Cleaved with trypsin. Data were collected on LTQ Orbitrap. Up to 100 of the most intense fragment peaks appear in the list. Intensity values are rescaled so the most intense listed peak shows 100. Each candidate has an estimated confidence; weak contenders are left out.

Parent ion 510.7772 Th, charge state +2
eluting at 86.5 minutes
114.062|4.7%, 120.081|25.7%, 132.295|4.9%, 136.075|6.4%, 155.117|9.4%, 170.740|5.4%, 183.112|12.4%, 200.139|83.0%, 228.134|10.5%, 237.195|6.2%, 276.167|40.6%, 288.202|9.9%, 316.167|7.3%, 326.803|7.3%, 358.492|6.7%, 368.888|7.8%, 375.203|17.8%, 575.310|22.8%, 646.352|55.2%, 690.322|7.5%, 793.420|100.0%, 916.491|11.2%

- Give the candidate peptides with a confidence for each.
  - NLFAALDTR	0.99

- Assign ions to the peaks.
  120.081,imm F
200.139,a2
228.134,b2
276.167,y2
375.203,b3
575.310,y5
646.352,y6
793.420,y7

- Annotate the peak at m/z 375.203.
  m/z 375.203: b3, the first 3 residues (NLF), charge 1+.

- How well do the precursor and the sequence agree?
  Error -0.1 ppm vs. calculated m/z 510.7773.